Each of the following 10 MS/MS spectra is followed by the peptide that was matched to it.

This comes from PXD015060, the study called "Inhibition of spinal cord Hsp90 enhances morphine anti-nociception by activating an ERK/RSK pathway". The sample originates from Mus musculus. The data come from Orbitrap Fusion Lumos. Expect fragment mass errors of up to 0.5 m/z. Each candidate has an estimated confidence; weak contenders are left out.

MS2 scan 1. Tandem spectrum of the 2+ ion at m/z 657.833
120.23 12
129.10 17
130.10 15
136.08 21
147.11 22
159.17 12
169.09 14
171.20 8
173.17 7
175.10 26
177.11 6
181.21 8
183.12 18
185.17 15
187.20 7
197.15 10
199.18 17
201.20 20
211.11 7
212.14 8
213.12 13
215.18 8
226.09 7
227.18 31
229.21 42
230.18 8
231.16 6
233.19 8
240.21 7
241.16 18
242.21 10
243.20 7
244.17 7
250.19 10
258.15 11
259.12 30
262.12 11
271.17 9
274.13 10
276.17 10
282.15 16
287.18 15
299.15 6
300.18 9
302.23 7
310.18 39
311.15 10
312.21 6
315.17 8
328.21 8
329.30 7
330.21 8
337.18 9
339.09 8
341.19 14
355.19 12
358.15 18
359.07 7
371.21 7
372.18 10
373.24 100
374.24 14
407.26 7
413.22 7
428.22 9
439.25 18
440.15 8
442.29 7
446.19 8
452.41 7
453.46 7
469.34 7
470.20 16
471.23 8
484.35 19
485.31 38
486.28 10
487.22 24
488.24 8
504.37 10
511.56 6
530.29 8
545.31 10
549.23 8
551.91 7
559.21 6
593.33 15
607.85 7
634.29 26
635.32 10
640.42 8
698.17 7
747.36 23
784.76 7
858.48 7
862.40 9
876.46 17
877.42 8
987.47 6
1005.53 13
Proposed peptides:
1) [-17.0265]-QVVEEIFNPEK	confident, 99%
Fragment annotation: 120.23 -> F immonium | 129.10 -> y1-H2O | 147.11 -> y1 | 183.12 -> a2 | 211.11 -> b2 | 258.15 -> y2-H2O | 259.12 -> y2-NH3 | 276.17 -> y2 | 282.15 -> a3 | 310.18 -> b3 | 355.19 -> y3-H2O | 373.24 -> y3 | 439.25 -> b4 | 440.15 -> b4 M+1 | 469.34 -> y4-H2O | 470.20 -> y4-NH3 | 487.22 -> y4 | 488.24 -> y4 M+1 | 634.29 -> y5 | 635.32 -> y5 M+1 | 747.36 -> y6 | 858.48 -> y7-H2O | 876.46 -> y7 | 877.42 -> y7 M+1 | 987.47 -> y8-H2O | 1005.53 -> y8

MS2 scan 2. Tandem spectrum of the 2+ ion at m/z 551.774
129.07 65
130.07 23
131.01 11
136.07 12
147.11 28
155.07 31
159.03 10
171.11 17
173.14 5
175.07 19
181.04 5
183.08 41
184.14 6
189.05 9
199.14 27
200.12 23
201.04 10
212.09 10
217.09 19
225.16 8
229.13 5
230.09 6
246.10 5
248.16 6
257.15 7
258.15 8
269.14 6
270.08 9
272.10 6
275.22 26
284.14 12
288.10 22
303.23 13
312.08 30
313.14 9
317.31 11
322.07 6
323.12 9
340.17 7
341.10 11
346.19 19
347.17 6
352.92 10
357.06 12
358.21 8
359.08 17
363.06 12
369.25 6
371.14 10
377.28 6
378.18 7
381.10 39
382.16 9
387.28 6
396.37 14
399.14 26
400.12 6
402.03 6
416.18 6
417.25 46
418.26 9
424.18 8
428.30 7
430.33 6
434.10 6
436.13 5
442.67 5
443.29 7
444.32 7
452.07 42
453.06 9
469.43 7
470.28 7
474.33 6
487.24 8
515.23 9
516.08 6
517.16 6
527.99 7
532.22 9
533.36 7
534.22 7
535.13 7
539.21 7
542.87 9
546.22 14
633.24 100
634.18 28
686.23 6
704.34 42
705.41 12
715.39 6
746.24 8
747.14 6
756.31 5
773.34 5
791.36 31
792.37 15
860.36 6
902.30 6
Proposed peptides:
1) [-17.0265]-QAESASEAAKK	confident, 99%
Fragment annotation: 129.07 -> y1-H2O | 147.11 -> y1 | 155.07 -> a2 | 183.08 -> b2 | 257.15 -> y2-H2O | 258.15 -> y2-NH3 | 275.22 -> y2 | 284.14 -> a3 | 312.08 -> b3 | 317.31 -> y6^2 | 346.19 -> y3 | 352.92 -> y7^2 | 371.14 -> a4 | 381.10 -> b4-H2O | 396.37 -> y8^2 | 399.14 -> b4 | 400.12 -> b4 M+1 | 417.25 -> y4 | 418.26 -> y4 M+1 | 539.21 -> b6-H2O | 542.87 -> precursor-H2O^2 | 546.22 -> y5 | 633.24 -> y6 | 634.18 -> y6 M+1 | 686.23 -> b7 | 704.34 -> y7 | 705.41 -> y7 M+1 | 773.34 -> y8-H2O | 791.36 -> y8 | 792.37 -> y8 M+1

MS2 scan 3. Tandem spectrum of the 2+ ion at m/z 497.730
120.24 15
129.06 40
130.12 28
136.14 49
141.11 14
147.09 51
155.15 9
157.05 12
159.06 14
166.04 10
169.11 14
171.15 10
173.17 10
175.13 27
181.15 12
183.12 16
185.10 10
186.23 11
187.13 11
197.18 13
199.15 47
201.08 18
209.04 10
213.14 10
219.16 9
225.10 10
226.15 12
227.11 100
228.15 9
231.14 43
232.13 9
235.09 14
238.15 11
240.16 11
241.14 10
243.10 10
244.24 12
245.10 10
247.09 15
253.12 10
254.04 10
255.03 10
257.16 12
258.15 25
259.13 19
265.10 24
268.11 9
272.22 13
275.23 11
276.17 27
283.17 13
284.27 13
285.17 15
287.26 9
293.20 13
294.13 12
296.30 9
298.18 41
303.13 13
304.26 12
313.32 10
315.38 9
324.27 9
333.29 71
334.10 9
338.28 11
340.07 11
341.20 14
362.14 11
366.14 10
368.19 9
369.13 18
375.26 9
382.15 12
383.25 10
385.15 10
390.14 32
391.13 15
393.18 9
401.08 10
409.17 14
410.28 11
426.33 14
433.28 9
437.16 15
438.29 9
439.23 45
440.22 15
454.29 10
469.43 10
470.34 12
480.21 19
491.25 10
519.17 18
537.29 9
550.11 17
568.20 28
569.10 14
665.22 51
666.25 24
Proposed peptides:
1) [-17.0265]-QFAPEYEK	confident, 99%
Fragment annotation: 129.06 -> y1-H2O | 136.14 -> Y immonium | 147.09 -> y1 | 231.14 -> a2 | 276.17 -> y2 | 333.29 -> y5^2 | 409.17 -> b4-H2O | 439.23 -> y3 | 440.22 -> y3 M+1 | 568.20 -> y4 | 665.22 -> y5 | 666.25 -> y5 M+1

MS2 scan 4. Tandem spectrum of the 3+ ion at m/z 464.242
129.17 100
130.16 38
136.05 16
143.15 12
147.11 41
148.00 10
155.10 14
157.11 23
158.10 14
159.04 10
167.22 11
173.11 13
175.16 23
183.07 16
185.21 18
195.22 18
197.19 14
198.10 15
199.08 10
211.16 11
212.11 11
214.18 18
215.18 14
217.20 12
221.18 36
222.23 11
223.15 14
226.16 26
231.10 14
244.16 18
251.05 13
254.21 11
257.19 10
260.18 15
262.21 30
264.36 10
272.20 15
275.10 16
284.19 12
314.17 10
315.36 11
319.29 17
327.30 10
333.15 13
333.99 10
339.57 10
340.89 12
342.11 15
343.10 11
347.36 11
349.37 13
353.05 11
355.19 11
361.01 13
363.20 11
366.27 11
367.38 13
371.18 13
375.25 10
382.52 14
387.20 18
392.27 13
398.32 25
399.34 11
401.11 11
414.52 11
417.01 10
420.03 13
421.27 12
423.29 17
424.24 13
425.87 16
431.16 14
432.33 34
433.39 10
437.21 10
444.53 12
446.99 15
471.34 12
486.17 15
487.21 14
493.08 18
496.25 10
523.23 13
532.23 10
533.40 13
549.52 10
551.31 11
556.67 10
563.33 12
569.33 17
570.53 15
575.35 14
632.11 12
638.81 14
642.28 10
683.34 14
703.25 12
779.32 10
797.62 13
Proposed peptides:
1) KTFM[+15.9949]ALNHGLDK	confident, 99%
Fragment annotation: 129.17 -> y1-H2O | 147.11 -> y1 | 262.21 -> y2 | 375.25 -> y3 | 432.33 -> y4 | 433.39 -> y4 M+1 | 569.33 -> y5 | 632.11 -> y11^2 | 683.34 -> y6

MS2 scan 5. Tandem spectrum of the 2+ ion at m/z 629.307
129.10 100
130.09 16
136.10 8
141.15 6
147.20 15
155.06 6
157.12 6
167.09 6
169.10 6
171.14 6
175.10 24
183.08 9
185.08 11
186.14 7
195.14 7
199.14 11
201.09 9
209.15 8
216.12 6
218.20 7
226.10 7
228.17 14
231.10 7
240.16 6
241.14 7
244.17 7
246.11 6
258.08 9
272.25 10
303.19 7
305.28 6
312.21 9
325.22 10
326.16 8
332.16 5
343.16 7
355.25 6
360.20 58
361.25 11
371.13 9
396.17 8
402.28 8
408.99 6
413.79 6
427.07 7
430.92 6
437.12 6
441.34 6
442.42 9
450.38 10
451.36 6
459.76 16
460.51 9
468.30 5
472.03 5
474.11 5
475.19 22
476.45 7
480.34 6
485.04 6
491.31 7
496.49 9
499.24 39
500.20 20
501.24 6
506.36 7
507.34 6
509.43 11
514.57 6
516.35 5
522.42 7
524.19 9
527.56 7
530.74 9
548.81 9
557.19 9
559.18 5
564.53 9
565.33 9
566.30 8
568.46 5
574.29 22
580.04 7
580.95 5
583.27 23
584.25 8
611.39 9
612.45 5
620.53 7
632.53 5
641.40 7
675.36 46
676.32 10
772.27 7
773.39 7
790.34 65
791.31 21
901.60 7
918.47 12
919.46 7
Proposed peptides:
1) [-17.0265]-QEVKDTVDGQR	confident, 99%
Fragment annotation: 157.12 -> y1-H2O | 175.10 -> y1 | 241.14 -> b2 | 303.19 -> y2 | 312.21 -> a3 | 343.16 -> y3-NH3 | 360.20 -> y3 | 361.25 -> y3 M+1 | 459.76 -> y8^2 | 468.30 -> b4 | 475.19 -> y4 | 509.43 -> y9^2 | 574.29 -> y5 | 583.27 -> b5 | 584.25 -> b5 M+1 | 675.36 -> y6 | 676.32 -> y6 M+1 | 790.34 -> y7 | 791.31 -> y7 M+1 | 918.47 -> y8 | 919.46 -> y8 M+1

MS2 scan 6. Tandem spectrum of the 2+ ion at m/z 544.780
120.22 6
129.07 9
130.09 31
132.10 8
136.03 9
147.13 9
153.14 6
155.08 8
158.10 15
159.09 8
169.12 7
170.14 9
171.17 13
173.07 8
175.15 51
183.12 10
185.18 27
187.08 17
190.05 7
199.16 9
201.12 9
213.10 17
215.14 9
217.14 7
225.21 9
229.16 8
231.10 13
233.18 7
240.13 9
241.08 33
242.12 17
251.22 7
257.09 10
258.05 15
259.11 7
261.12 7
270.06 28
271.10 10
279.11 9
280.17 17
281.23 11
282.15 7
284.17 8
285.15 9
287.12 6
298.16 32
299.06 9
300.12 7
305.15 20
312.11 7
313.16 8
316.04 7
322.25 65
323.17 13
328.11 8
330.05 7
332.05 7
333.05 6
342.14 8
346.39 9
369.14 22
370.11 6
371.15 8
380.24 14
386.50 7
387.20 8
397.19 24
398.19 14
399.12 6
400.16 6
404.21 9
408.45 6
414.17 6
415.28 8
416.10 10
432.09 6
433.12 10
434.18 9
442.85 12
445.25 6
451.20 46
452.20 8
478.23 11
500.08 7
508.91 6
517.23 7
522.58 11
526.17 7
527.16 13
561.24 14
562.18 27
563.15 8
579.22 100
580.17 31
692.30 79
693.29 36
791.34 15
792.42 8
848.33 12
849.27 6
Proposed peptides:
1) [-17.0265]-QWVIQEFR	confident, 99%
Fragment annotation: 120.22 -> F immonium | 158.10 -> y1-NH3 | 175.15 -> y1 | 270.06 -> a2 | 280.17 -> b2-H2O | 298.16 -> b2 | 305.15 -> y2-NH3 | 322.25 -> y2 | 369.14 -> a3 | 380.24 -> b3-NH3 | 397.19 -> b3 | 451.20 -> y3 | 452.20 -> y3 M+1 | 579.22 -> y4 | 580.17 -> y4 M+1 | 692.30 -> y5 | 693.29 -> y5 M+1 | 791.34 -> y6 | 792.42 -> y6 M+1

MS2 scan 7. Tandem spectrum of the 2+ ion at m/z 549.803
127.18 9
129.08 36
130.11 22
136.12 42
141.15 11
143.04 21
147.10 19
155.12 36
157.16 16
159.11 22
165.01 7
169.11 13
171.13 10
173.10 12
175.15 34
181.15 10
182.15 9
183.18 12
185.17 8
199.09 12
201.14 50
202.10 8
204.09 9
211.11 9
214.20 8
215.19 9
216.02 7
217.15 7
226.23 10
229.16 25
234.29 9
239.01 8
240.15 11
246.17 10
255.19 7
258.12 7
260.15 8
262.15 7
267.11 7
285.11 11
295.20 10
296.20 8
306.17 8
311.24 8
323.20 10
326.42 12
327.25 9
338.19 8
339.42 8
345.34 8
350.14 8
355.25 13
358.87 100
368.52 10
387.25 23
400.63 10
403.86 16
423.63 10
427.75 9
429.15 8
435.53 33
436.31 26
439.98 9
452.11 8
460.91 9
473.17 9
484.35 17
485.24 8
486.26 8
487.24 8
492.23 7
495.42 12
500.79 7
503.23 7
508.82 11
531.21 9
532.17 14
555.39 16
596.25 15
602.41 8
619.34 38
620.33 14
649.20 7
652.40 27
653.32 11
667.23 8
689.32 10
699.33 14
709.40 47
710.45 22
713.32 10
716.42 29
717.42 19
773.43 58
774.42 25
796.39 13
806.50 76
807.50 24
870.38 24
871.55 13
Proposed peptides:
1) VEPGPALM[+15.9949]LR	confident, 98%
Fragment annotation: 157.16 -> y1-H2O | 175.15 -> y1 | 201.14 -> a2 | 211.11 -> b2-H2O | 229.16 -> b2 | 355.25 -> a4 | 358.87 -> y6^2 | 387.25 -> y7^2 | 619.34 -> y5 | 620.33 -> y5 M+1 | 716.42 -> y6 | 773.43 -> y7 | 774.42 -> y7 M+1

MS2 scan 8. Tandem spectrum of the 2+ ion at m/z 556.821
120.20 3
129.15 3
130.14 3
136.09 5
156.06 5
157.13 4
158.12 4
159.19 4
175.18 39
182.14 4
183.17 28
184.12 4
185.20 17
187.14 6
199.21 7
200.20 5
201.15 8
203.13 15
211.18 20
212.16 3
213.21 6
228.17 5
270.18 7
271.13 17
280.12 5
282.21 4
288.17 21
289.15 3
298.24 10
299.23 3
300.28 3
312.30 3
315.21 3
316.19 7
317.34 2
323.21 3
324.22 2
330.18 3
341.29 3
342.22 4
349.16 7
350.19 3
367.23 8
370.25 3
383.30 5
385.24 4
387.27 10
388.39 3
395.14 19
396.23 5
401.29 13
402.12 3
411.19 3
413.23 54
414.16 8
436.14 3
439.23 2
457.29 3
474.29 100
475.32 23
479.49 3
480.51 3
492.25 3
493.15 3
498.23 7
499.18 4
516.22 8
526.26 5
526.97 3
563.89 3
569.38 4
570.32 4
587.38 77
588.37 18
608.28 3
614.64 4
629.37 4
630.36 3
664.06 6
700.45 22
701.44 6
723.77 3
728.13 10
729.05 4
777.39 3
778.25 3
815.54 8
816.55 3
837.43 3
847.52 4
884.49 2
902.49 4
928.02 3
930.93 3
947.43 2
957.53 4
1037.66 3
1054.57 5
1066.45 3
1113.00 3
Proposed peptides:
1) [-17.0265]-QVSDLISVLR	confident, 99%
Fragment annotation: 175.18 -> y1 | 183.17 -> a2 | 211.18 -> b2 | 271.13 -> y2-NH3 | 280.12 -> b3-H2O | 288.17 -> y2 | 298.24 -> b3 | 370.25 -> y3-NH3 | 385.24 -> a4 | 387.27 -> y3 | 388.39 -> y3 M+1 | 395.14 -> b4-H2O | 413.23 -> b4 | 414.16 -> b4 M+1 | 457.29 -> y4-NH3 | 474.29 -> y4 | 475.32 -> y4 M+1 | 526.26 -> b5 | 569.38 -> y5-H2O | 587.38 -> y5 | 588.37 -> y5 M+1 | 700.45 -> y6 | 701.44 -> y6 M+1 | 815.54 -> y7 | 816.55 -> y7 M+1 | 884.49 -> y8-H2O | 902.49 -> y8

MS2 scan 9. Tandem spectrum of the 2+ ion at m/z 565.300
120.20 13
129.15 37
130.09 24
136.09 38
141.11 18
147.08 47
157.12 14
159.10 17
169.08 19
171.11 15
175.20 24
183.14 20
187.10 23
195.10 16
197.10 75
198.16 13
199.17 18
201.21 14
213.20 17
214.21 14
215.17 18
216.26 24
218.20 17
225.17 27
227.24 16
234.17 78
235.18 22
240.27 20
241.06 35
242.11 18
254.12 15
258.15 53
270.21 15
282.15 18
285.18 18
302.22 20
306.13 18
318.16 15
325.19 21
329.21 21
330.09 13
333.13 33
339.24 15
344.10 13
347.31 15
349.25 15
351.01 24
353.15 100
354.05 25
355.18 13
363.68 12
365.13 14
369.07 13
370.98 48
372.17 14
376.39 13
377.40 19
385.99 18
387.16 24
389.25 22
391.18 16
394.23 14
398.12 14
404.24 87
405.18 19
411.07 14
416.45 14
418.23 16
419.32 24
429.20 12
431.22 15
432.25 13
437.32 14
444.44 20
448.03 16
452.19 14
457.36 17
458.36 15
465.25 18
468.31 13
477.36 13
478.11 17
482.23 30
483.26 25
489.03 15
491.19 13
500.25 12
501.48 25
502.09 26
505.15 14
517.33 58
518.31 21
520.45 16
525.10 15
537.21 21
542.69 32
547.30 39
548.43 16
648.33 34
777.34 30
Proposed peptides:
1) [-17.0265]-QLQEMLGLSK	confident, 99%
Fragment annotation: 129.15 -> y1-H2O | 147.08 -> y1 | 197.10 -> a2 | 225.17 -> b2 | 234.17 -> y2 | 325.19 -> a3 | 329.21 -> y3-H2O | 347.31 -> y3 | 353.15 -> b3 | 354.05 -> b3 M+1 | 404.24 -> y4 | 405.18 -> y4 M+1 | 465.25 -> b4-NH3 | 482.23 -> b4 | 517.33 -> y5 | 518.31 -> y5 M+1 | 648.33 -> y6 | 777.34 -> y7

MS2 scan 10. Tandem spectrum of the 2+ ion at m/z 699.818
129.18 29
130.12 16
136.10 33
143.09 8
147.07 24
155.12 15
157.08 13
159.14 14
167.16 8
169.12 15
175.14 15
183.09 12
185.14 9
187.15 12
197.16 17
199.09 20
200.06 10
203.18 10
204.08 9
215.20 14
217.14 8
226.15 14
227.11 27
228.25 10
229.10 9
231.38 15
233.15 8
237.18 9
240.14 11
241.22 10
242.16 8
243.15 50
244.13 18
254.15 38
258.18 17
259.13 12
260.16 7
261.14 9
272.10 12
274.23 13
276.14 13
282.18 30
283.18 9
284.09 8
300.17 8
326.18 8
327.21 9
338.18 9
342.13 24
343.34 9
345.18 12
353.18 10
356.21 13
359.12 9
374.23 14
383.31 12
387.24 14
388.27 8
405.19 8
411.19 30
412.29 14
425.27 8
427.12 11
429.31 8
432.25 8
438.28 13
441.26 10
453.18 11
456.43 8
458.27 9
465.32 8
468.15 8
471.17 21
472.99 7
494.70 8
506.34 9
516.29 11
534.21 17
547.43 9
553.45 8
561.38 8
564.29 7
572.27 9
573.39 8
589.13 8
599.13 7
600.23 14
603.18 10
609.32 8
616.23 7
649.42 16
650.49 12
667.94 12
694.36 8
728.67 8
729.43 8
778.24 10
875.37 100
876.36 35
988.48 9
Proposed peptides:
1) [-18.0106]-EGLELPEDEEEK	confident, 99%
Fragment annotation: 147.07 -> y1 | 169.12 -> b2 | 254.15 -> a3 | 258.18 -> y2-H2O | 276.14 -> y2 | 282.18 -> b3 | 387.24 -> y3-H2O | 405.19 -> y3 | 411.19 -> b4 | 429.31 -> y7-H2O^2 | 506.34 -> b5-H2O | 534.21 -> y4 | 649.42 -> y5 | 778.24 -> y6 | 875.37 -> y7 | 876.36 -> y7 M+1 | 988.48 -> y8